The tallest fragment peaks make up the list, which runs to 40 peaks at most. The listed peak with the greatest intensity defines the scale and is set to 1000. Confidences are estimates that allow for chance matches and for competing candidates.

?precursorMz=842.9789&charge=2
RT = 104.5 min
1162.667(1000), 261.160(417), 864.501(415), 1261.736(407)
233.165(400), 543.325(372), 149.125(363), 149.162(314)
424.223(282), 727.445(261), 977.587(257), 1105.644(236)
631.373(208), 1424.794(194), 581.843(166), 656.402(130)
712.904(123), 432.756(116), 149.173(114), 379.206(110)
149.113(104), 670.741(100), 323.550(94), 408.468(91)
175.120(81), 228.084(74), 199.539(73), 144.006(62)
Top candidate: FLYVGGALHALPTGLR
How sure: very strong
Alternative assignments: none
Theoretical neutral mass: 1683.9461 Da; Error: -1.7 ppm; Explained intensity: 79%; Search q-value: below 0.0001; Protein: Protoporphyrinogen oxidase (PPOX, P50336); Precursor neutral mass: 1683.943 Da; Stretches of unproven order: F1-L2, G6-A7, P12-L15
Annotation:
1162.667(1000) = y12, 261.160(417) = b2, 864.501(415) = y8, 1261.736(407) = y13
233.165(400) = a2, 543.325(372) = y5, 149.125(363) = ?, 149.162(314) = ?
424.223(282) = b3, 727.445(261) = y7, 977.587(257) = y9, 1105.644(236) = y11
631.373(208) = y13^2+, 1424.794(194) = y14, 581.843(166) = y12^2+, 656.402(130) = y6
712.904(123) = y14^2+, 432.756(116) = y8^2+, 149.173(114) = ?, 379.206(110) = internal GALH
149.113(104) = ?, 670.741(100) = ?, 323.550(94) = ?, 408.468(91) = ?
175.120(81) = y1, 228.084(74) = ?, 199.539(73) = ?, 144.006(62) = ?

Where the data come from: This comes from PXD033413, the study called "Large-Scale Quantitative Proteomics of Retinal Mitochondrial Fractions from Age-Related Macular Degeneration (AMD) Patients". Sampled organism(s): Homo sapiens. Experimental condition: material: retinal pigment epithelium, organelle-enriched fraction; clinical group: no AMD (Minnesota Grading System stage 1). Proteolytic enzyme: trypsin. Which instrument? Orbitrap Fusion Lumos.